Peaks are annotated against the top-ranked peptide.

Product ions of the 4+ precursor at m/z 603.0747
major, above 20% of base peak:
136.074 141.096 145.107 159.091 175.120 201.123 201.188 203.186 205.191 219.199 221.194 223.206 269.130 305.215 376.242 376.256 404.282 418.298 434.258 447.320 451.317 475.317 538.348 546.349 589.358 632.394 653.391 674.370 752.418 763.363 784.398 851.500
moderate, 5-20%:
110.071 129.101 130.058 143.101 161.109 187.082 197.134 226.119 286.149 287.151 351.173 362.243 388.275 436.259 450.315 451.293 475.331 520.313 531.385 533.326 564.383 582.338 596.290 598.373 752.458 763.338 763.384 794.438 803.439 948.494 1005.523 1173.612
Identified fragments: imm Y at 136.074, a2 at 447.320, y1 at 451.317, b2 at 475.317, y2 at 538.348, b3 at 589.358, b4 at 752.418, b5 at 851.500, y7 at 1173.612
Possible identities:
- (itraq8)-AVNYVGAGTVEFIMDSK(itraq8) [99%]
Explained intensity: 25%
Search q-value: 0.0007
Protein: Methylcrotonoyl-CoA carboxylase 1 (MCCC1, A0ABI7YYC7)
Neutral mass: 2408.270 Da

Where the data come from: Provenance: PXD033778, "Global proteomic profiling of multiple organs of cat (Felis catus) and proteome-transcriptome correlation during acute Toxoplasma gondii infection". Species of origin: Felis catus. Experimental condition: time: 7 days post-infection. Peptides were generated by digestion with trypsin. Data were collected on TripleTOF 5600.